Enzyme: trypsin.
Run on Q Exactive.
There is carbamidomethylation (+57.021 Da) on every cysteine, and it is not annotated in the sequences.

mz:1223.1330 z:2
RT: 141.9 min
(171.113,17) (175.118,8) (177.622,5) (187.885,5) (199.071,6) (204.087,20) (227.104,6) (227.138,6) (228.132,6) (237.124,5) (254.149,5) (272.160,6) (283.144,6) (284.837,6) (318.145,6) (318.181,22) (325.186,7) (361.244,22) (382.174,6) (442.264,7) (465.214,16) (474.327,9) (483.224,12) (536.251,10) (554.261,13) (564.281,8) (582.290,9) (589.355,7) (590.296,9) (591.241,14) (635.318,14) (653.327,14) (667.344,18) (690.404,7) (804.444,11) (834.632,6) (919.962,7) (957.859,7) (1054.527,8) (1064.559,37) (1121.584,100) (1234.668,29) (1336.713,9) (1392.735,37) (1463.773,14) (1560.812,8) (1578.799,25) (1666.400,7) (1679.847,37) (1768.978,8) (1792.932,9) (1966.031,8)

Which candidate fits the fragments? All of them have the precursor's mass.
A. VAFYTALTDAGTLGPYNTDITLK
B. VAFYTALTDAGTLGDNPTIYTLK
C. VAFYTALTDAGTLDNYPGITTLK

A - VAFYTALTDAGTLGPYNTDITLK.

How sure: 99%
Fragment ions:
171.113	b2
254.149	internal-GTL-H2O
272.160	internal-GTL
318.145	internal-GPY
318.181	b3
361.244	y3
382.174	internal-AFY
474.327	y4
483.224	internal-AFYT
564.281	b5-H2O
582.290	b5
589.355	y5
591.241	internal-PYNTD
635.318	b6-H2O
653.327	b6
690.404	y6
804.444	y7
1064.559	y9
1121.584	y10
1234.668	y11
1392.735	y13
1463.773	y14
1578.799	y15
1679.847	y16
1792.932	y17